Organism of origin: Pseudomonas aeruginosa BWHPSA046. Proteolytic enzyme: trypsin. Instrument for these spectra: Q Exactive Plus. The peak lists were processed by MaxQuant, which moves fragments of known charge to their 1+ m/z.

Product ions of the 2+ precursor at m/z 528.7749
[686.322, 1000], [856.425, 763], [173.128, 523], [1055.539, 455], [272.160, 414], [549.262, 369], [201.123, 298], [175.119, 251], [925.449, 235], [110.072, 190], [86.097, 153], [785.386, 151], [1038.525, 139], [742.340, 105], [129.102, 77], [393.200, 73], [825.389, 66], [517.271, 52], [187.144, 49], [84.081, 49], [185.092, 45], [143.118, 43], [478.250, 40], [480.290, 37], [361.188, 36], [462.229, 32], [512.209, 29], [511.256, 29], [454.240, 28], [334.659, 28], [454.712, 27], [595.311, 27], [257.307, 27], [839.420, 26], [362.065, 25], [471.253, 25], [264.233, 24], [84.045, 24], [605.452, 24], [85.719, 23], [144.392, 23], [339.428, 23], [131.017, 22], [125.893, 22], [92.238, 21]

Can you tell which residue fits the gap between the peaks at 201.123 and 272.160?
Subtraction gives 71.037, which matches the residue mass of alanine (A) (71.037).

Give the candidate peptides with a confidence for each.
TVAVHSTADR (secure)

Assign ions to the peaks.
175.119 y1, 462.229 y4, 549.262 y5, 686.322 y6, 785.386 y7, 393.200 y7 2+, 856.425 y8, 478.250 y9 2+, 201.123 b2, 272.160 b3, 334.659 y6-H2O 2+, 173.128 a2, 110.072 H immonium